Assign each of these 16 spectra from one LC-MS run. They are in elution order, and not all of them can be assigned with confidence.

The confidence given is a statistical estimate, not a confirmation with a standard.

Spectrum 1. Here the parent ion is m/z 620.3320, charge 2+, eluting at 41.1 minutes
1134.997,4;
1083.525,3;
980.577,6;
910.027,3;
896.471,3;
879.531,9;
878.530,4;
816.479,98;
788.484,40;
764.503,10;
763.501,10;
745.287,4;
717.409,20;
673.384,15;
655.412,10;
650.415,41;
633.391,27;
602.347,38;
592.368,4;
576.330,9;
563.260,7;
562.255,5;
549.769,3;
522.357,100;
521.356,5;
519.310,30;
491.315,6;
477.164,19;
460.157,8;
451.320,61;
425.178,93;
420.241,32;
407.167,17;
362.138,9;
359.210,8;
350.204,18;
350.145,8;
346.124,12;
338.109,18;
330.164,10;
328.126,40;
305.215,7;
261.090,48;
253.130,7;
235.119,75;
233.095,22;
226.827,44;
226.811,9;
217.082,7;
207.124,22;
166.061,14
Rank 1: METDLQAK[+304.2071]
Match confidence: 99%
Explained peaks: y2 522.357, y1 451.320, b2 261.090, y3 650.415, y3-NH3 633.391, a2 233.095, b4 477.164, int(ETD) 346.124, int(TDL) 330.164, y4 763.501, b3 362.138, cleaved tag 305.215, y5 878.530

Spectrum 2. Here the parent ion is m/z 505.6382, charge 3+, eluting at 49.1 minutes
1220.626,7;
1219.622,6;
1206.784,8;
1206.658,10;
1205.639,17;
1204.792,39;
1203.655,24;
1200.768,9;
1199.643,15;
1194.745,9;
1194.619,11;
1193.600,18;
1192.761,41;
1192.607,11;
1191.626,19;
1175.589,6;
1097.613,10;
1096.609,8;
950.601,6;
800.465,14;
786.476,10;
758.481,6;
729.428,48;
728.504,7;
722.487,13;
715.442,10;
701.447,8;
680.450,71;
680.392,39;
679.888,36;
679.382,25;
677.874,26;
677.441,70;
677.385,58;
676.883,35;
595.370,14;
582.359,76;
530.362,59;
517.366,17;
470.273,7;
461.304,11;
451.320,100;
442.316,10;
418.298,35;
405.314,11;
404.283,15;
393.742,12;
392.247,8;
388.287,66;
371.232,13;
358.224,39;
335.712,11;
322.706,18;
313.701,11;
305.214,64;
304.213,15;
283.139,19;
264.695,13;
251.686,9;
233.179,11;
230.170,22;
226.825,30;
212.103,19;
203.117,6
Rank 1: K[+304.2071]PNAAFMK[+304.2071]
Match confidence: 85%
Runners-up: none of these [15%]
Explained peaks: y1 451.320, y2 582.359, cleaved tag 305.214, b2 530.362, y3 729.428, b4++ 358.224, int(PNA) 283.139, b3++ 322.706, y4 800.465, b5++ 393.742, a1 405.314, b3-H2O++ 313.701, b5 786.476, b4 715.442, a5 758.481

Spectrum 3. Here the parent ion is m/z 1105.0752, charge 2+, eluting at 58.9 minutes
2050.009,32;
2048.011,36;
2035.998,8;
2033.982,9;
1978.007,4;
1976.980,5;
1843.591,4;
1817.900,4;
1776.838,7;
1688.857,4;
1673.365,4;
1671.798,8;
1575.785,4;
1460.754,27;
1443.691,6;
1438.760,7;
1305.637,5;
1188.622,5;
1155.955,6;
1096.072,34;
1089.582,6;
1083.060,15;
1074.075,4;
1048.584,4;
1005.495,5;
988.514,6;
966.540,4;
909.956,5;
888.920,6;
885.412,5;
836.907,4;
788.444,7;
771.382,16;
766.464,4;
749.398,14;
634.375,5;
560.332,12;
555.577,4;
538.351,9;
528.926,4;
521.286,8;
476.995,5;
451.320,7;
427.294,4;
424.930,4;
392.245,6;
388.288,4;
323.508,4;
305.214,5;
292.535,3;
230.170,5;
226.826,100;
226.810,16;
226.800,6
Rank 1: [+304.2071]-SELDNGTVTAEVESK[+304.2071] + a sodium ion in place of a proton (+21.982 Da) (site open)
Match confidence: 90%
Explained peaks: prec-H2O++ 1096.072, y11 1460.754, b4 749.398, y2 538.351, b2 521.286, b13 1671.798, y1 451.320, y7 1089.582, b1 392.245, b11 1443.691, y6 988.514, cleaved tag 305.214, b3 634.375, y8 1188.622, y13 1688.857, y4 766.464, y14 1817.900, y12 1575.785

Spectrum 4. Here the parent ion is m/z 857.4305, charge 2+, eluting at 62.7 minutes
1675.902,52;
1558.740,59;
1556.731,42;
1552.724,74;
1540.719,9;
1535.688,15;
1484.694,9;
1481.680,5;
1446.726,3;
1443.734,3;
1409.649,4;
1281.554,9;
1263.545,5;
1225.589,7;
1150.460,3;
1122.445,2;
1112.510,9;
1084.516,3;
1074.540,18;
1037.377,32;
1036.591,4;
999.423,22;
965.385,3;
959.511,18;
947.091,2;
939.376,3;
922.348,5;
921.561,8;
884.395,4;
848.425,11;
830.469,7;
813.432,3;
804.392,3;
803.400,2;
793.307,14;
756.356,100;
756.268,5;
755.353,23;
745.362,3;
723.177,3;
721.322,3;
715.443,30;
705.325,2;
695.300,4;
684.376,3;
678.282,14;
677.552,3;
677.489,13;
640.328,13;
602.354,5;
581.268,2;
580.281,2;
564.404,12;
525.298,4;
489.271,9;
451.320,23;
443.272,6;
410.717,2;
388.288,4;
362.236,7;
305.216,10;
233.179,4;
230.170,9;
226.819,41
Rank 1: [+304.2071]-GYDDEDILK[+304.2071] plus a calcium ion in place of two protons (+37.947 Da), site not determined
Match confidence: 90%
Explained peaks: b6 1037.377, y1 451.320, b4 755.353, y6 1074.540, y5 959.511, b3 640.328, y3 677.489, y2 564.404, prec-H2O++ 848.425, cleaved tag 305.216, y4 830.469, b1 362.236, b8 1263.545, b5 884.395, b2 525.298, b7 1150.460, y4-NH3 813.432

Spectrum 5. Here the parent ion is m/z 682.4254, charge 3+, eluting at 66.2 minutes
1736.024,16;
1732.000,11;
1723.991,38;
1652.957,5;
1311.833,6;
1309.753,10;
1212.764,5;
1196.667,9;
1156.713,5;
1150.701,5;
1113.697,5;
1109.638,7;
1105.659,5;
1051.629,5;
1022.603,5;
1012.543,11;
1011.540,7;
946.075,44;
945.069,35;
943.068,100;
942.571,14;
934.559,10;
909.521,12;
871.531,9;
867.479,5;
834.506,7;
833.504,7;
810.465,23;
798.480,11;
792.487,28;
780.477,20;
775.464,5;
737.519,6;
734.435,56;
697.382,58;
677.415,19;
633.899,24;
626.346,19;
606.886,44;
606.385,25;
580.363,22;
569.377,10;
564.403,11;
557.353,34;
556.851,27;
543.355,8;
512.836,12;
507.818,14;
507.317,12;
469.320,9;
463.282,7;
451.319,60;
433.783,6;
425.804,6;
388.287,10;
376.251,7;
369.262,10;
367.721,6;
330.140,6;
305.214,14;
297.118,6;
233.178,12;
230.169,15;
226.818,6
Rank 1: [+304.2071]-K[+304.2071]EFVVVPGEK[+304.2071] with an M+1 precursor
Match confidence: 99%
Explained peaks: y1 451.319, y4 734.435, b5++ isotope 606.886, b4++ isotope 557.353, b4++ 556.851, b5++ 606.385, y2 580.363, b3++ isotope 507.818, cleaved tag 305.214, b3++ 507.317, b1++ 369.262, y5 isotope 834.506, y5 833.504, y4++ 367.721, b2++ 433.783, b1 737.519

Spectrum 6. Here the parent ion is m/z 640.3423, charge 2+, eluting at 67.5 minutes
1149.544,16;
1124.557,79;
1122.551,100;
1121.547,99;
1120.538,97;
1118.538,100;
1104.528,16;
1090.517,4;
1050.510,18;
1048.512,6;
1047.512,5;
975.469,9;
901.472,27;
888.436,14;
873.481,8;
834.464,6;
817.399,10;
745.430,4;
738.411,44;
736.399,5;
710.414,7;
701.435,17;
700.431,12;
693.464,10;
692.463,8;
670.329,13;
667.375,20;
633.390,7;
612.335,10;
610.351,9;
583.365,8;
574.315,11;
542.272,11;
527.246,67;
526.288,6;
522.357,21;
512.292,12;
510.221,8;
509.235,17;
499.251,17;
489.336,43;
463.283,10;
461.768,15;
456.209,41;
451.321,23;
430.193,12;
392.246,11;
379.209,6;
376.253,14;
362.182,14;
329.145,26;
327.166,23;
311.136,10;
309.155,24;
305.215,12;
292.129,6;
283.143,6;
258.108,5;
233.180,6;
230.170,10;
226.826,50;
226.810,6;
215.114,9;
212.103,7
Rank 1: [+304.2071]-SAFGAYFGR
Match confidence: 85%
Runners-up: none of these [15%]
Explained peaks: b5 738.411, b6 901.472, b4 667.375, y3-NH3 362.182, y8 888.436, y6 670.329, cleaved tag 305.215, b1 392.246, y4 542.272, b2 463.283, y7 817.399, y2-NH3 215.114, b3 610.351, a6 873.481, a5 710.414, y3 379.209

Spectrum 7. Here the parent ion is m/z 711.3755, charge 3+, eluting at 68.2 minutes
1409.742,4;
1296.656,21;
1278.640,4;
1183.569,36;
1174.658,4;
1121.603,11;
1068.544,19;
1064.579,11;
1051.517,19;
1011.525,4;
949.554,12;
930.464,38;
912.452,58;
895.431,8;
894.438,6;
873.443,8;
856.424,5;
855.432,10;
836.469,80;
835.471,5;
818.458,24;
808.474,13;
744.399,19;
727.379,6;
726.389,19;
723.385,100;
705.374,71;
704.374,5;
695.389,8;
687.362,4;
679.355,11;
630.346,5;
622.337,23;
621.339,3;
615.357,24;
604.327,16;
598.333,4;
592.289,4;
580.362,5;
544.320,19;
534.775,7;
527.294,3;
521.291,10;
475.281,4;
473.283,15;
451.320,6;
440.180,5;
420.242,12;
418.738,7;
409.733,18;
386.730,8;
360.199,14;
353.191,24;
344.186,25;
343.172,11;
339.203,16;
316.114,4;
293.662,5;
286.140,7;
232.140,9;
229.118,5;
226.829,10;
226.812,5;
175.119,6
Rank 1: unassigned

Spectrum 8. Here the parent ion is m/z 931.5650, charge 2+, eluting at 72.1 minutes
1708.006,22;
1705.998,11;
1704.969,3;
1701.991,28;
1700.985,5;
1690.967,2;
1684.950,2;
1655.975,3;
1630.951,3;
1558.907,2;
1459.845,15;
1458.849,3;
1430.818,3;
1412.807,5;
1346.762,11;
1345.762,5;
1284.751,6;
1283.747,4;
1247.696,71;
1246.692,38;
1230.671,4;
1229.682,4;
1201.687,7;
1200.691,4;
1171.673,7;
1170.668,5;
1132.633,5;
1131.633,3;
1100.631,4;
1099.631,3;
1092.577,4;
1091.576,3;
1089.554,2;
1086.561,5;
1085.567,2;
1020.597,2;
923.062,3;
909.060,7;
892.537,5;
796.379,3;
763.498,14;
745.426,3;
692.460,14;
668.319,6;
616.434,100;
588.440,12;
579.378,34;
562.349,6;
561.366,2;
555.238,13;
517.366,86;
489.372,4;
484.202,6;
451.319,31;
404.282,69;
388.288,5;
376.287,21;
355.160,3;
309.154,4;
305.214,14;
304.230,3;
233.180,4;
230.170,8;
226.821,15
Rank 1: [+304.2071]-VLVPT[+27.9949]QEAIQK[+304.2071]
Match confidence: 90%
Explained peaks: b3 616.434, b2 517.366, b1 404.282, y8 1246.692, y2 579.378, y1 451.319, a1 376.287, y4 763.498, cleaved tag 305.214, y3 692.460, int(PT[+27.9949]QEA) 555.238, a3 588.440, y2-NH3 562.349, int(PT[+27.9949]QEAI) 668.319, int(PT[+27.9949]QE) 484.202, b9 isotope 1284.751, y5 892.537, y9 1345.762, b8 1170.668, b9 1283.747, a2 489.372, y10 1458.849, y7-H2O 1131.633, b7 1099.631, int(PT[+27.9949]Q) 355.160, y2-H2O 561.366, y6 1020.597

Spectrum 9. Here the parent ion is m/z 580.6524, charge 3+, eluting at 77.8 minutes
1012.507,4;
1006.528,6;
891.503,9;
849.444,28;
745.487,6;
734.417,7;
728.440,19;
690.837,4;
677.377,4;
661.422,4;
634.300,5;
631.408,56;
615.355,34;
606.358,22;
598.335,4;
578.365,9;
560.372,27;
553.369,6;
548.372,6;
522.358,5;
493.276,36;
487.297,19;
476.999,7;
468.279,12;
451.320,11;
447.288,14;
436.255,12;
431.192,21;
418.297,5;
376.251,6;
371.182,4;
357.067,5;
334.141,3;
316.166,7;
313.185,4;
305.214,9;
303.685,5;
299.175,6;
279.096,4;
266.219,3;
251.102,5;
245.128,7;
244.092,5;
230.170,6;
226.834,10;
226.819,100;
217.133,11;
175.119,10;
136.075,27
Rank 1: [+304.2071]-MGLQN[+0.9840]YLQAQIR
Match confidence: 99%
Explained peaks: b2 493.276, y5 615.355, b5 849.444, Imm-Y 136.075, b3 606.358, y6 728.440, y4 487.297, b1 436.255, y1 175.119, cleaved tag 305.214, y7 891.503, a3 578.365, b4 734.417, y8 1006.528, b6 1012.507, y5-NH3 598.335, int(LQA) 313.185

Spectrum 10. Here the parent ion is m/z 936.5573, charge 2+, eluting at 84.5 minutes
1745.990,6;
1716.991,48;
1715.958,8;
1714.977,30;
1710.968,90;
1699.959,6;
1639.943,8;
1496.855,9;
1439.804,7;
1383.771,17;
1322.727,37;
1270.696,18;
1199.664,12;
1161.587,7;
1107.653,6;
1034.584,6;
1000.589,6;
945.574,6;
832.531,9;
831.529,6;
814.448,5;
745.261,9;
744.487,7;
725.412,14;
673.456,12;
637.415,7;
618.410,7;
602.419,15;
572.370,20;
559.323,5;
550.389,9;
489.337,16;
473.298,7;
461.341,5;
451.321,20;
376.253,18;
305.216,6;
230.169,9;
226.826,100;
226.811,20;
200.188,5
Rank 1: [+304.2071]-AILAAAGIAEDVK[+304.2071] with a sodium ion in place of a proton (+21.982 Da) (unlocalised)
Match confidence: 90%
Explained peaks: b11 1322.727, y1 451.321, y10 1270.696, b1 376.253, y11 1383.771, b2 489.337, b3 602.419, b4 673.456, y9 1199.664, y12 1496.855, y2 550.389, b5 744.487, cleaved tag 305.216, a2 461.341

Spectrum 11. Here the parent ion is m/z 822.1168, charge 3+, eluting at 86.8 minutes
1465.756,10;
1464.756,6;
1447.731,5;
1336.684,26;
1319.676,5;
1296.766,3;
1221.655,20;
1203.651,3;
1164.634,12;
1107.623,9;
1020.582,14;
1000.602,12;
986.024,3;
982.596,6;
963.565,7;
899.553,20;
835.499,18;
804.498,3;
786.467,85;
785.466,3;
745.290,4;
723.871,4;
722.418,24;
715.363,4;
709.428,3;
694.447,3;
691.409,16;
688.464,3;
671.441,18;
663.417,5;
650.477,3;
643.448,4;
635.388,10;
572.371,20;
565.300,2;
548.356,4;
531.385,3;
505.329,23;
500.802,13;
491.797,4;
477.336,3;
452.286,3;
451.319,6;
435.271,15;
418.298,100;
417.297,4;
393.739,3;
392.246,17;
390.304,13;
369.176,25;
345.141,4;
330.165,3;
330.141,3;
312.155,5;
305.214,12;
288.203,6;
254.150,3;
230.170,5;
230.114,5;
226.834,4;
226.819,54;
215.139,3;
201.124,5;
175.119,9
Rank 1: [+304.2071]-LPGVDITQN[+0.9840]GGSGQLSSIFIR
Match confidence: 90%
Explained peaks: b1 418.298, b5 786.467, y13 1336.684, int(PGVD) 369.176, y6 722.418, b3 572.371, y12 1221.655, b6 899.553, y7 835.499, b4 671.441, y3 435.271, y9 1020.582, a1 390.304, cleaved tag 305.214, y11 1164.634, b7 1000.602, y14 isotope 1465.756, y5 635.388, y1 175.119, y10 1107.623, y8 963.565, y14 1464.756, y2 288.203, b7-H2O 982.596, int(DIT-H2O) 312.155, int(LS) 201.124, int(TQ) 230.114, y14-H2O++ 723.871, a4 643.448, int(TQN[+0.9840]) 345.141, y4 548.356, int(PGV) 254.150, int(GSGQ) 330.141, y12-H2O 1203.651, int(DIT) 330.165, int(IT) 215.139

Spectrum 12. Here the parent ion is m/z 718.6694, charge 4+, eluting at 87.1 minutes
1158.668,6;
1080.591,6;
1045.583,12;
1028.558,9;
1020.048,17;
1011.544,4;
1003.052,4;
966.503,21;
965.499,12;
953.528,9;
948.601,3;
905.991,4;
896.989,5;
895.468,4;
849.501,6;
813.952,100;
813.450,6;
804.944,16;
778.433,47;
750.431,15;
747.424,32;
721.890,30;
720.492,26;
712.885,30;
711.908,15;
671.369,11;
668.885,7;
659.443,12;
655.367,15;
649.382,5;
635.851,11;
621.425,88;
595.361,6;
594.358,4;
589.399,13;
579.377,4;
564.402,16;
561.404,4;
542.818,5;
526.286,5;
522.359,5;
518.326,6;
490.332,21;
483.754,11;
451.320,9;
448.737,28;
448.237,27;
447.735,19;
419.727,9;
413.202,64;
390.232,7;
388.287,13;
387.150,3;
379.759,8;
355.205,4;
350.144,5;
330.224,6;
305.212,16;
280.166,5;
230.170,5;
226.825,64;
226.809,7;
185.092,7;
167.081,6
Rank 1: [+304.2071]-W[+31.9898]K[+304.2071]EGEATLAPSLDLVGK[+304.2071]I
Match confidence: 85%
Runners-up: none of these [15%]
Explained peaks: b9++ 813.952, y3 621.425, int(PSLD) 413.202, b8++ 778.433, b7++ 721.890, b7-H2O++ 712.885, y4 720.492, int(GK[+304.2071]) 490.332, b13++ 1020.048, y2 564.402, cleaved tag 305.212, b9-H2O++ 804.944, int(VGK[+304.2071]) 589.399, b6++ 671.369, b5++ 635.851, b12-H2O++ 953.528, int(PS) 185.092, int(PS-H2O) 167.081, int(PSLDL) 526.286, b3++ 542.818, b11-H2O++ 896.989, b11++ 905.991, b13-NH3++ 1011.544, int(EGEA) 387.150, y6 948.601

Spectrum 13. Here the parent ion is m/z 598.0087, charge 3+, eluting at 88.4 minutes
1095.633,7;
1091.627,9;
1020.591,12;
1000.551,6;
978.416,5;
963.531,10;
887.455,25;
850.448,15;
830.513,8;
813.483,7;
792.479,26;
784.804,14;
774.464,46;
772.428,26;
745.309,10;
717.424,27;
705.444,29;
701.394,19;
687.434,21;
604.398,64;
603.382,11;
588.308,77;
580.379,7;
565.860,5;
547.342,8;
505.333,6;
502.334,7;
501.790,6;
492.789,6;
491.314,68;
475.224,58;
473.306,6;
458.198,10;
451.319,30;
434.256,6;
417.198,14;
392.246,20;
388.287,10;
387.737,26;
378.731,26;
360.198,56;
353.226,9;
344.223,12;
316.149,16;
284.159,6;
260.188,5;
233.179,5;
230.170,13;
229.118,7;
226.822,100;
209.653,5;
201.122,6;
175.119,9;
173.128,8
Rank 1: [+304.2071]-SVLTSLDAILN[+0.9840]GQR
Match confidence: 98%
Explained peaks: y5 588.308, b2 491.314, b3 604.398, y4 475.224, y3 360.198, b5-H2O 774.464, b4 705.444, b5 792.479, y7 772.428, y8 887.455, b4-H2O 687.434, b1 392.246, y6 701.394, int(SLD) 316.149, int(TSLD) 417.198, b7 1020.591, y4-NH3 458.198, y1 175.119, b8 1091.627, int(SL-CO) 173.128, int(LD) 229.118, int(SL) 201.122, y9 1000.551, b2-H2O 473.306

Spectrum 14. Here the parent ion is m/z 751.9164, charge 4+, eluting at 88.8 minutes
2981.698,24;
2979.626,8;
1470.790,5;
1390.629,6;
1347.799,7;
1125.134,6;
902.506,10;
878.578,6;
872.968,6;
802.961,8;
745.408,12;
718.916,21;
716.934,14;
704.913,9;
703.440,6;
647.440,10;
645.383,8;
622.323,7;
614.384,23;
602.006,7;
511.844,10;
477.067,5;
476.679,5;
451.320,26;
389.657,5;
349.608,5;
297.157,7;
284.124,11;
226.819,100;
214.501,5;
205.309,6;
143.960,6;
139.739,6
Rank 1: [+304.2071]-LLPHIPADQFPAQALAC[+57.0215]ELYK[+304.2071] with an M+1 precursor
Match confidence: 45%
Runners-up: [+304.2071]-LLPHIPADQFPAQ[+0.9840]ALAC[+57.0215]ELYK[+304.2071] [45%]
The 1 Da shift has two readings: isotope or deamidation.
Explained peaks (first sequence): y1 451.320, y2 614.384, b10++ 718.916, int(PAD) 284.124, b14++ 902.506, b12++ 802.961, b9++ 645.383, int(PAQ) 297.157, b5 878.578, y10 1470.790

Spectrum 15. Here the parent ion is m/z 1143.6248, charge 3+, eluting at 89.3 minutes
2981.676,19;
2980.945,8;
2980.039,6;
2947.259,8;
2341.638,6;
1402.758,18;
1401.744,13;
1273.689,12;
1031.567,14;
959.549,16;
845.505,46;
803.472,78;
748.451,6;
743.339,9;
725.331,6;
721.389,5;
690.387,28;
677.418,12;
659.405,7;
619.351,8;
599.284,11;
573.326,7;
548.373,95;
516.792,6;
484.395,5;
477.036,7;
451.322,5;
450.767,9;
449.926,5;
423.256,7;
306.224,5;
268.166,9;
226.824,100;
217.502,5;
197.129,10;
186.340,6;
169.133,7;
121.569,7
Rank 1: [+304.2071]-WQALPMLEQPVAAGEM[+15.9949]SPVINPAEPK[+304.2071] with an M+1 precursor
Match confidence: 80%
Runners-up: none of these [20%]
Explained peaks: y2 548.373, b4 803.472, y5 845.505, b3 690.387, b9 isotope 1402.758, y6 959.549, b6 1031.567, b9 1401.744, y3 677.418, b8 1273.689, int(PMLEQ) 599.284, int(PV) 197.129, int(PVA) 268.166, b2 619.351, y5++ 423.256, y3-H2O 659.405, int(PV-CO) 169.133, y4 748.451, y1 451.322

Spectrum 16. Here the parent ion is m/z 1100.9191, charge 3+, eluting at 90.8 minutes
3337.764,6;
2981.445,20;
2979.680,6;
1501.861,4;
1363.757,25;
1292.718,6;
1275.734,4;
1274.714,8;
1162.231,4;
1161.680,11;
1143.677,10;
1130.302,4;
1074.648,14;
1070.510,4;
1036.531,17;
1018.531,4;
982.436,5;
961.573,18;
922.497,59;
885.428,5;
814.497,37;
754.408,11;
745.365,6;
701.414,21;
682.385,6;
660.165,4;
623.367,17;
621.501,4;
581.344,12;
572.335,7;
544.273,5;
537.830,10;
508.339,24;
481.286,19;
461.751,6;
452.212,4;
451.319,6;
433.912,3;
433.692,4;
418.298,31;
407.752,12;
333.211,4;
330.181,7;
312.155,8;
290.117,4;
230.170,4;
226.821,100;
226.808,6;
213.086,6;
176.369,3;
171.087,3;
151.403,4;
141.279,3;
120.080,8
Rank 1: [+304.2071]-LPGELFISMAP[+15.9949]DVGTSTNLNPAMDGK[+304.2071] with an M+1 precursor
Match confidence: 90%
Explained peaks: y6 922.497, b5 814.497, b1 418.298, b10 1363.757, y2 508.339, b4 701.414, b6 961.573, y7 1036.531, y3 623.367, b7 1074.648, y4 754.408, b8 1161.680, b8-H2O 1143.677, Imm-F 120.080, b9-H2O 1274.714, b9 1292.718, y1 451.319, y6++ 461.751, int(PGELF) 544.273, y7-H2O 1018.531, int(SMA) 290.117

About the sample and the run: Proteins were proteolysed with trypsin. The mass spectrometer was Orbitrap Fusion Lumos.